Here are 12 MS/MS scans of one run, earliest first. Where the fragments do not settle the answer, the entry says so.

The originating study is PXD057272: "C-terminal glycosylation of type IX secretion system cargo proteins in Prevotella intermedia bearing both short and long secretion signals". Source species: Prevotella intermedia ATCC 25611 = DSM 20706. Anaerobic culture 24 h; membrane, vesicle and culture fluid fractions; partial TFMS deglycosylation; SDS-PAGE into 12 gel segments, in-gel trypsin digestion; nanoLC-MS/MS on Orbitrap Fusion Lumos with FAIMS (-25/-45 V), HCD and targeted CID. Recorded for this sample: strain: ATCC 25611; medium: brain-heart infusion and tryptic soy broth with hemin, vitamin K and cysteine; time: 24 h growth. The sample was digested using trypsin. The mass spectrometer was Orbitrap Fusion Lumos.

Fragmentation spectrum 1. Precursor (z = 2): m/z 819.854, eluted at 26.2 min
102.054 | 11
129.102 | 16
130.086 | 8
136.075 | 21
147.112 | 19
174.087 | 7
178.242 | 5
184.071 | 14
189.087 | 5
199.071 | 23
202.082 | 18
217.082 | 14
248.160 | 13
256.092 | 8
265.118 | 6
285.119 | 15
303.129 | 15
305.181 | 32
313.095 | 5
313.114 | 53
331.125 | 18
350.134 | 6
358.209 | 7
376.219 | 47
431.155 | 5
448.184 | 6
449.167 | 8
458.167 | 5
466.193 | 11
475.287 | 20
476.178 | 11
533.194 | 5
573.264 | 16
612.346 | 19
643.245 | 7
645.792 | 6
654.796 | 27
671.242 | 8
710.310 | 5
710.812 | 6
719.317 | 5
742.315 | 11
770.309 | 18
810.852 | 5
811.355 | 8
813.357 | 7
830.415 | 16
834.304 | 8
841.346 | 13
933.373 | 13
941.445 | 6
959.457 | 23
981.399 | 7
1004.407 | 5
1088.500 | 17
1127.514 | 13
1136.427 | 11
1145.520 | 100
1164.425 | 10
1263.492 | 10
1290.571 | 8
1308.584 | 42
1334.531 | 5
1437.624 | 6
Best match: GGSEYGEEW(diox)HVAGTK, good
Formula: C70H99N19O27
Calculated monoisotopic mass: 1637.6958 Da
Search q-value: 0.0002
Precursor neutral mass: 1637.693 Da
Assigned peaks: y_10 (1145.52), b_4-H2O (313.11), y_4 (376.22), y_11 (1308.58), y_3 (305.18), y_11^2+ (654.80), y_8 (959.46), int. SE-H2O (199.07), imm Y (136.08), y_5 (475.29), y_1 (147.11), y_6 (612.35), b_3 (202.08), b_4 (331.13), y_9 (1088.50), y_10^2+ (573.26), y_7 (830.42), y_1-H2O (129.10), a_4 (303.13), int. SE (217.08), b_3-H2O (184.07), y_10-H2O (1127.51), y_2 (248.16), imm E (102.05), a_10 (1136.43), b_5-H2O (476.18), b_11 (1263.49), b_10 (1164.43), precursor-H2O^2+ 13C (811.36), y_11-H2O (1290.57), y_1-NH3 (130.09), a_3 (174.09), y_4-H2O (358.21), y_8-H2O (941.45), y_12-H2O^2+ 13C (710.81), int. EYG (350.13), y_12 (1437.62), y_11-H2O^2+ (645.79), b_12 (1334.53), precursor-H2O^2+ (810.85), y_12-H2O^2+ (710.31), y_12^2+ (719.32), b_6-H2O (533.19), int. SE-CO (189.09)

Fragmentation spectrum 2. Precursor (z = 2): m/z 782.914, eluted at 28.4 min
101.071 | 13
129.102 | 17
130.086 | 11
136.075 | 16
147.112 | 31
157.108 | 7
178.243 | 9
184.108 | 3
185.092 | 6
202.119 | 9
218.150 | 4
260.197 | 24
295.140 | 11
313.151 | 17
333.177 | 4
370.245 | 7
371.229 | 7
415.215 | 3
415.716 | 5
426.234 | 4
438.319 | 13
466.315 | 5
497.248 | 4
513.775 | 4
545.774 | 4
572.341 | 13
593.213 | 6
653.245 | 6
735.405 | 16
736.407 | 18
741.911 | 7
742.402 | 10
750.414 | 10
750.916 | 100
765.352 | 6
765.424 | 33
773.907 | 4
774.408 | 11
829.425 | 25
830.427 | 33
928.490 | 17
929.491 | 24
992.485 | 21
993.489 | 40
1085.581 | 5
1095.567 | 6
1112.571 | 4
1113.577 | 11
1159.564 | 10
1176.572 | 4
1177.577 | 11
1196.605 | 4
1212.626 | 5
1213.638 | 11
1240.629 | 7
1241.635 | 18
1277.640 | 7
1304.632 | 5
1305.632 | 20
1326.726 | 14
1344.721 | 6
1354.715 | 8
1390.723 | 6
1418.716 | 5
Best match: RPVIM(ox)TDYPSQIK as its M+1 isotope, firm
Formula: C69H114N18O21S
Calculated monoisotopic mass: 1562.8127 Da
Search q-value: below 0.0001
Precursor neutral mass: 1563.813 Da (M+1 peak)
Assigned peaks: precursor-CH4SO^2+ 13C (750.92), b_8 13C (993.49), b_7 13C (830.43), b_7-CH4SO (765.42), y_1 (147.11), b_7 (829.43), y_2 (260.20), b_8-CH4SO 13C (929.49), b_8 (992.49), b_11 13C (1305.63), y_6 13C (736.41), b_11-CH4SO 13C (1241.64), b_8-CH4SO (928.49), y_1-H2O (129.10), int. PSQ (313.15), imm Y (136.08), y_6 (735.41), y_5 (572.34), imm Q (101.07), a_4 (438.32), b_10 13C (1177.58), b_10-CH4SO 13C (1113.58), y_1-NH3 (130.09), precursor-NH3^2+ 13C (774.41), int. PSQ-H2O (295.14), precursor-CH4SO^2+ (750.41), b_11-CH4SO (1240.63), y_3-NH3 (371.23), y_3-H2O (370.25), b_11 (1304.63), b_4 (466.32), b_7^2+ 13C (415.72), precursor-NH3^2+ (773.91), int. PSQI (426.23), b_10 (1176.57), b_10-CH4SO (1112.57), b_7^2+ (415.22)

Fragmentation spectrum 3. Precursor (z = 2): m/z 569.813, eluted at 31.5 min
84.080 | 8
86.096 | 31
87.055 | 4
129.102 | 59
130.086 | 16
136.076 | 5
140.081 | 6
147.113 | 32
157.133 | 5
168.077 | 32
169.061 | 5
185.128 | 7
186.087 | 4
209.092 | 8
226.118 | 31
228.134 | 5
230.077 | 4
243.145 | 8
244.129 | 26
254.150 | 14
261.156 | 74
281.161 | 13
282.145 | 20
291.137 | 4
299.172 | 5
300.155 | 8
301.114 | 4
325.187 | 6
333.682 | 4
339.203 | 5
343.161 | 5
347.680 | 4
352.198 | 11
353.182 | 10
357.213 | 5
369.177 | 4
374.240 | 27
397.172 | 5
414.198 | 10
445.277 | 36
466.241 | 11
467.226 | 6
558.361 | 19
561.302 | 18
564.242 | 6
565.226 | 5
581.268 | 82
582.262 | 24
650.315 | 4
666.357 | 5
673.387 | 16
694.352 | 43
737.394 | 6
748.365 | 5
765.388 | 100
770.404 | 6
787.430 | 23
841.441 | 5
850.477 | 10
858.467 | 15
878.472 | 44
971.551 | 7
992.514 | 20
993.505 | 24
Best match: unknown
Precursor neutral mass: 1137.611 Da

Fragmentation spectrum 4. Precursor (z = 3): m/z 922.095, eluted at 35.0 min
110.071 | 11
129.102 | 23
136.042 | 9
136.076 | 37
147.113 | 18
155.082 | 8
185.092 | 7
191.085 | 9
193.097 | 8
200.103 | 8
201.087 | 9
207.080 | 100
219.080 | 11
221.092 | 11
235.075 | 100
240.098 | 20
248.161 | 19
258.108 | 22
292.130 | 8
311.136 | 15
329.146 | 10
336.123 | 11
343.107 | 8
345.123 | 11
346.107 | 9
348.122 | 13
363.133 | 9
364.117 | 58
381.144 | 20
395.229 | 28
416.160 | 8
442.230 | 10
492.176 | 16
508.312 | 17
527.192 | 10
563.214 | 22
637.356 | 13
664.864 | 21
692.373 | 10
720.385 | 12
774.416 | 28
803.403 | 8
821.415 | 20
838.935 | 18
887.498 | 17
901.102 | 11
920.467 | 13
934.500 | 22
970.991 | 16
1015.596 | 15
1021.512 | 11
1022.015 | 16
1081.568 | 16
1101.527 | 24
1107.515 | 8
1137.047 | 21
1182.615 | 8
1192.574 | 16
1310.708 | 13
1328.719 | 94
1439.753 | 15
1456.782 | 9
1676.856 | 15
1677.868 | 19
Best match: M(diox)AEQAC(cam)TTYGYQPSEKLHEIFTK, good
Formula: C120H182N30O41S2
Calculated monoisotopic mass: 2763.2520 Da
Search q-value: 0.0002
Precursor neutral mass: 2763.263 Da
Assigned peaks: a_2 (207.08), b_2 (235.08), y_11 (1328.72), b_3 (364.12), imm Y (136.08), y_3 (395.23), y_6 (774.42), y_18^2+ (1101.53), y_1-H2O (129.10), int. EQ (258.11), b_5 (563.21), y_11^2+ (664.86), y_19^2+ (1137.05), int. EQ-H2O (240.10), y_14 13C (1677.87), y_2 (248.16), y_14^2+ (838.94), y_1 (147.11), y_4 (508.31), y_7 (887.50), y_17^2+ 13C (1022.02), b_4 (492.18), y_20-NH3^2+ (1192.57), y_16^2+ (970.99), y_8 (1015.60), y_14 (1676.86), int. AEQ-H2O (311.14), y_12-NH3 (1439.75), y_5 (637.36), y_15^2+ (920.47), y_11-H2O (1310.71), y_12-NH3^2+ (720.39), imm H (110.07), a_3 (336.12), int. C(cam)TT-H2O (345.12), y_17^2+ (1021.51), int. YG (221.09), int. PSEKLH (692.37), int. AEQ (329.15), int. PSEK (442.23), b_3-H2O (346.11), int. AE (201.09), a_1 (136.04), y_12 (1456.78), int. C(cam)TT (363.13), int. QA (200.10), int. YG-CO (193.10), int. YQ (292.13), int. PS (185.09)

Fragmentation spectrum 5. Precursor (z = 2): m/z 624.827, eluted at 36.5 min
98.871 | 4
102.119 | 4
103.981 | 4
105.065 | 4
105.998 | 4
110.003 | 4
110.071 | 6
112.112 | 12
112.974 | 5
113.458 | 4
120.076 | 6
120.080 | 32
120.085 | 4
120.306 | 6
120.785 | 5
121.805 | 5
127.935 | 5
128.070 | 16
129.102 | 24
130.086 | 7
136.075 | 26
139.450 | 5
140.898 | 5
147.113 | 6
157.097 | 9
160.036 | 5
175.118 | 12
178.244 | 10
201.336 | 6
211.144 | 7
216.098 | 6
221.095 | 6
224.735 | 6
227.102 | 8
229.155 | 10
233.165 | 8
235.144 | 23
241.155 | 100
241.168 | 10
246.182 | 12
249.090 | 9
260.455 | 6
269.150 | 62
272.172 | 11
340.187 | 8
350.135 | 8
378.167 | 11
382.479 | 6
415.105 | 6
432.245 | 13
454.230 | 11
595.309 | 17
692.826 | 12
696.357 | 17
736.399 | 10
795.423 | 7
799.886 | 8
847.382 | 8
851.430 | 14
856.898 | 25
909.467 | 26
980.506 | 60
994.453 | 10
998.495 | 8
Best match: (+26)-LEAGGVTYGEVK, fair
Precursor neutral mass: 1247.639 Da
Assigned peaks: a_2 (241.16), b_2 (269.15), y_10 (980.51), imm Y (136.08), y_9 (909.47), y_1-H2O (129.10), y_5 (595.31), y_6 (696.36), y_4 (432.25), y_2 (246.18), a_1 (112.11), b_5 (454.23), y_2-NH3 (229.16), int. GV (157.10), int. YGE (350.14), b_3 (340.19), y_7 (795.42), y_1-NH3 (130.09), y_1 (147.11)

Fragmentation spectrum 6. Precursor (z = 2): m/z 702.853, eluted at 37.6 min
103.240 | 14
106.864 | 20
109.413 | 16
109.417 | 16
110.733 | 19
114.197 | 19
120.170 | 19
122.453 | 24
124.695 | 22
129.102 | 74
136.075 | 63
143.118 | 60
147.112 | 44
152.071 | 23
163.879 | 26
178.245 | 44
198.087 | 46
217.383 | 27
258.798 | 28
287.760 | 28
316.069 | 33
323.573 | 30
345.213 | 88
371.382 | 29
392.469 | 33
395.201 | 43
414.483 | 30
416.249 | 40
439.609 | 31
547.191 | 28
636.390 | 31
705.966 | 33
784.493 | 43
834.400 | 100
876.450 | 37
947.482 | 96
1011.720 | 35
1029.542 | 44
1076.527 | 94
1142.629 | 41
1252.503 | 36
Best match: GTGIELSW(ox)EAPTK, speculative or GTGIEISW(ox)EAPTK, speculative
Precursor neutral mass: 1403.691 Da
Assigned peaks for the first candidate: y_7 (834.40), y_8 (947.48), y_9 (1076.53), y_3 (345.21), y_1-H2O (129.10), b_3-H2O (198.09), y_1 (147.11), y_4 (416.25)

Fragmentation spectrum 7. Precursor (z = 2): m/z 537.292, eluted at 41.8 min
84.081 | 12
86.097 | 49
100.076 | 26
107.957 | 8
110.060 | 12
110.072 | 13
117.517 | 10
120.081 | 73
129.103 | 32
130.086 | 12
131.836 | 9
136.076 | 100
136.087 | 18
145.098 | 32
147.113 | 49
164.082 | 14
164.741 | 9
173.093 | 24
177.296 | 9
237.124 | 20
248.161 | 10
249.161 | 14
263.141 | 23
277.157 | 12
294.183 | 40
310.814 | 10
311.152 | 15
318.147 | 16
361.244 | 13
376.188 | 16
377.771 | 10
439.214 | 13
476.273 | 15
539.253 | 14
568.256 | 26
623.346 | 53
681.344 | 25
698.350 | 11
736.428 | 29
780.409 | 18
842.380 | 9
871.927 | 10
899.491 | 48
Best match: ATYLFDITK as its M+2 isotope, firm
Formula: C51H78N10O15
Calculated monoisotopic mass: 1070.5648 Da
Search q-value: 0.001
Precursor neutral mass: 1072.569 Da (M+2 peak)
Assigned peaks: imm Y (136.08), imm F (120.08), y_5 (623.35), imm L/I (86.10), y_1 (147.11), y_7 (899.49), a_2 (145.10), y_1-H2O (129.10), y_6 (736.43), b_2 (173.09), int. LFD (376.19), b_3-H2O (318.15), y_4 (476.27), int. YL-CO (249.16), int. YLFD (539.25), y_3 (361.24), y_1-NH3 (130.09), int. YL (277.16), imm K-NH3 (84.08), y_2 (248.16)

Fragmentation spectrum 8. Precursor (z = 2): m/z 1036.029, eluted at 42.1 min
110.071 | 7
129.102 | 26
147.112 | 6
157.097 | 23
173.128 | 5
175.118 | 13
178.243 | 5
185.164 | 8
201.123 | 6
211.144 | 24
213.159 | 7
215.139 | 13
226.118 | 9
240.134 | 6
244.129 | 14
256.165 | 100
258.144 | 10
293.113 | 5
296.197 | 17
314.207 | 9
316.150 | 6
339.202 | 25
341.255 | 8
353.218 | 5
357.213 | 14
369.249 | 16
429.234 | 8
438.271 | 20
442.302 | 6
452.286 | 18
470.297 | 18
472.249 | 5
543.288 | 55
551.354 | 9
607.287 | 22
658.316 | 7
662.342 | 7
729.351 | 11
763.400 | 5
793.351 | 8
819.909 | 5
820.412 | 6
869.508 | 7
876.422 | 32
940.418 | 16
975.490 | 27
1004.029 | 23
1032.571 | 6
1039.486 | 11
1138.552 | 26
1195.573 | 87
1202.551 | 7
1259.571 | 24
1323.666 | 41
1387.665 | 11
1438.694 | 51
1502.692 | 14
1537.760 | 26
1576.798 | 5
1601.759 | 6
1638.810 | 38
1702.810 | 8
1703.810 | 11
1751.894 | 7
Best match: GVVITVDKGYVFADAE(me)AM(ox)R, good
Formula: C92H147N23O29S
Calculated monoisotopic mass: 2070.0456 Da
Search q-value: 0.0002
Precursor neutral mass: 2070.043 Da
Assigned peaks: b_3 (256.17), y_11-CH4SO (1195.57), y_5-CH4SO (543.29), y_13-CH4SO (1438.69), y_12-CH4SO (1323.67), y_15-CH4SO (1638.81), y_8-CH4SO (876.42), y_9-CH4SO (975.49), a_2 (129.10), y_14-CH4SO (1537.76), y_10-CH4SO (1138.55), y_11 (1259.57), precursor-CH4SO^2+ (1004.03), b_2 (157.10), y_5 (607.29), b_5 (470.30), b_5-H2O (452.29), int. VIT-H2O (296.20), b_4 (369.25), y_8 (940.42), y_13 (1502.69), y_1 (175.12), y_9 (1039.49), y_7-CH4SO (729.35), y_12 (1387.67), y_15 13C (1703.81), int. VIT (314.21), b_6-H2O (551.35), y_7 (793.35), y_15 (1702.81), int. ITVD (429.23), a_4 (341.26), y_10 (1202.55), y_6-CH4SO (658.32), y_16-CH4SO (1751.89), b_9 (869.51), y_14 (1601.76), int. TVD (316.15), a_5 (442.30), b_10 (1032.57), y_4-CH4SO (472.25)

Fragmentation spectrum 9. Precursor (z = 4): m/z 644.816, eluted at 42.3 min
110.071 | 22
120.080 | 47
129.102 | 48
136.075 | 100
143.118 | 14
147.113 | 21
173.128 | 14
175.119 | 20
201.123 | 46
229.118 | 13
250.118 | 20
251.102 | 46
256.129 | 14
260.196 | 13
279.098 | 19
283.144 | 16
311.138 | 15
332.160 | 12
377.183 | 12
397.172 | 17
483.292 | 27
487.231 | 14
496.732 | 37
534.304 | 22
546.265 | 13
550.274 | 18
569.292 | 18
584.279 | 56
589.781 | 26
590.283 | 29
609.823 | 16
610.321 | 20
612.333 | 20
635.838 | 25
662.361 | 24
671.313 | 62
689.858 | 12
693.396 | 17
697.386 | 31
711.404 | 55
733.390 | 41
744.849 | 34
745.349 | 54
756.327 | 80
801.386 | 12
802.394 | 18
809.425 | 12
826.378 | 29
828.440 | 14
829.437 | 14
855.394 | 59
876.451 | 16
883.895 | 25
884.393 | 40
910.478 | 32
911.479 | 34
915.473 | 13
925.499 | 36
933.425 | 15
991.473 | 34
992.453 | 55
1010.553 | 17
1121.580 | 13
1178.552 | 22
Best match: DIKPGTVVDYFYSVHVGDHE(me)ER, tentative or DIKPGTVVDYFYSVHVGDHEE(me)R, tentative
Precursor neutral mass: 2575.235 Da
Assigned peaks for the first candidate: imm Y (136.08), y_6 (756.33), y_11^2+ (671.31), y_7 (855.39), y_4 (584.28), y_8 (992.45), b_7 (711.40), y_12^2+ 13C (745.35), imm F (120.08), int. YS (251.10), a_2 (201.12), y_14^2+ 13C (884.39), y_8^2+ (496.73), b_9 (925.50), y_12^2+ (744.85), y_10^2+ 13C (590.28), y_13^2+ (826.38), y_10^2+ (589.78), y_14^2+ (883.90), y_10 (1178.55), imm H (110.07), b_6 (612.33), y_1 (175.12), int. DY (279.10), int. PGTVVD (569.29), b_7-H2O (693.40), int. YF-CO (283.14), y_15^2+ (933.43), int. YF (311.14), int. YSVH (487.23), int. PGT (256.13), b_2 (229.12), y_9^2+ (546.27), b_21^3+ (801.39)

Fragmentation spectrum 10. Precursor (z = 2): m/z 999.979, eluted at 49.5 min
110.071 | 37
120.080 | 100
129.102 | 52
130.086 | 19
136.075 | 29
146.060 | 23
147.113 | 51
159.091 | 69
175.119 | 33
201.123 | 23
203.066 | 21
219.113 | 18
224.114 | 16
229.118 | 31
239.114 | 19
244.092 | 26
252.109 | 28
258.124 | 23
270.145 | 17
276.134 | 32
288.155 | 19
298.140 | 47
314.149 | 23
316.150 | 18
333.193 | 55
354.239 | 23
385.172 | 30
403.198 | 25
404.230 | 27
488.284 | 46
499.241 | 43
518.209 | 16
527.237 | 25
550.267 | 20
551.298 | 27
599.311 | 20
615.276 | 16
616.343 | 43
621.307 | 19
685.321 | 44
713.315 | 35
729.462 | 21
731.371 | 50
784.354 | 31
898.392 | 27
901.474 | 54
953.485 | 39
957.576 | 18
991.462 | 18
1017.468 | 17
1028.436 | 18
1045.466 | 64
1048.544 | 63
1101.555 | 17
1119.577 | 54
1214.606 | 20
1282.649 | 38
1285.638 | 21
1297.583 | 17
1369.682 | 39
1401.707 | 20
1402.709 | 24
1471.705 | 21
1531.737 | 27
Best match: FQNHWANFPSFAFAWK as its M+1 isotope, firm
Formula: C100H124N24O21
Calculated monoisotopic mass: 1996.9373 Da
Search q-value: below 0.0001
Precursor neutral mass: 1997.943 Da (M+1 peak)
Assigned peaks: imm F (120.08), imm W (159.09), b_8 (1045.47), y_2 (333.19), y_1-H2O (129.10), y_1 (147.11), a_5 (685.32), a_4 (499.24), y_8 (953.49), imm H (110.07), b_5 (713.32), b_2 (276.13), b_6 (784.35), y_4 (551.30), b_7 (898.39), y_3 (404.23), b_4 (527.24), int. PSFA (403.20), b_2-H2O (258.12), y_11 (1285.64), y_12 (1471.71), y_10 (1214.61), int. PSFAF (550.27), y_1-NH3 (130.09), int. PSFAFA (621.31), b_8-NH3 (1028.44), a_8 (1017.47), b_10^2+ (615.28)

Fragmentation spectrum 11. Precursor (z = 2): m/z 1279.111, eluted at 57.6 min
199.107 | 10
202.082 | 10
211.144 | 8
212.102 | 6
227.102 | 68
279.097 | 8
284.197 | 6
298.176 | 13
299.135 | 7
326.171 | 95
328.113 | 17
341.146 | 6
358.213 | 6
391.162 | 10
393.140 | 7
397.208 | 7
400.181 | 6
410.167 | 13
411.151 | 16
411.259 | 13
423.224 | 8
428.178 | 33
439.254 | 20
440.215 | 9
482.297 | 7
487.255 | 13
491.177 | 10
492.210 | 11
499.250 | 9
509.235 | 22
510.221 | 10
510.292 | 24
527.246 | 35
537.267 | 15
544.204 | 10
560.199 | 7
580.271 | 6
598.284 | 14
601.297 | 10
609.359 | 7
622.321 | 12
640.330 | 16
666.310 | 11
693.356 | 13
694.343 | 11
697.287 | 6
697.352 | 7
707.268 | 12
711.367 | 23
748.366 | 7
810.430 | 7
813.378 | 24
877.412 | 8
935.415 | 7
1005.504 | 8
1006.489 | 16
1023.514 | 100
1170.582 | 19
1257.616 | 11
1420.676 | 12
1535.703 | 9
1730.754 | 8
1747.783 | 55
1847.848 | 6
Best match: SNPT(fo)VIAVPDDYSFPLFENFEK, good
Formula: C119H169N25O38
Calculated monoisotopic mass: 2556.2060 Da
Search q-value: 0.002
Precursor neutral mass: 2556.207 Da
Assigned peaks: y_8 (1023.51), int. PT(fo)V (326.17), int. PT(fo) (227.10), y_14 (1747.78), b_5 (527.25), b_4 (428.18), int. PT(fo)VIA (510.29), y_6 (813.38), b_7 (711.37), b_5-H2O (509.24), int. PT(fo)VI (439.25), y_9 (1170.58), int. PDD (328.11), b_4-NH3 (411.15), b_6 (640.33), y_8-NH3 (1006.49), y_4 (537.27), int. PLFE (487.26), b_7-H2O (693.36), b_4-H2O (410.17), b_6-H2O (622.32), y_11 (1420.68), y_10 (1257.62), b_7-NH3 (694.34), y_5 (666.31), b_5-NH3 (510.22), int. PT(fo)-CO (199.11), b_2 (202.08), int. PLFEN (601.30), int. PDDY (491.18), int. FEN (391.16), a_5 (499.25), y_12 (1535.70), int. NPT(fo)V (440.22), int. PL (211.14), y_14-NH3 (1730.75), int. DY (279.10), y_3 (423.22), b_3 (299.14), int. PLFENF (748.37), b_8 (810.43), int. PT(fo)VIAV (609.36), a_4 (400.18), int. NPT(fo) (341.15), int. FPL (358.21), int. VIA (284.20), int. NP (212.10)

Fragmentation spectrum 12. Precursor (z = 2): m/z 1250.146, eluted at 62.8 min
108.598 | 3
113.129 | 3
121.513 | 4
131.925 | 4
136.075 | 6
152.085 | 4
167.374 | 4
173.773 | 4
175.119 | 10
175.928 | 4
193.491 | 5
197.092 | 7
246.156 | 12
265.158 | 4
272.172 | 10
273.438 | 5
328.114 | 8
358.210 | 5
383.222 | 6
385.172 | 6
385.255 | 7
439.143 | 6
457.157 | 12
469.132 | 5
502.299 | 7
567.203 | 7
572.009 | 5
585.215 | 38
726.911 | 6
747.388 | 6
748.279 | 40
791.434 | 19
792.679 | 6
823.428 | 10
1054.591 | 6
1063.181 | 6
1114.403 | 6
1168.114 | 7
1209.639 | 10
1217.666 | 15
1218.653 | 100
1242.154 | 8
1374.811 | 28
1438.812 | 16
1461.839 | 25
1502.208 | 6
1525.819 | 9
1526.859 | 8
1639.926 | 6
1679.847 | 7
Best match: (+26)-EGDEQYLISPGALDM(ox)GGLLILPR, speculative or (+26)-EGDEQYLISP(ox)GALDMGGLLILPR, speculative
Precursor neutral mass: 2498.277 Da
Assigned peaks for the first candidate: b_6 (748.28), b_5 (585.22), y_14-CH4SO (1374.81), y_15-CH4SO (1461.84), y_14 (1438.81), b_4 (457.16), y_1 (175.12), y_2 (272.17), b_3 (328.11), y_3 (385.26), b_5-H2O (567.20), b_4-H2O (439.14), imm Y (136.08)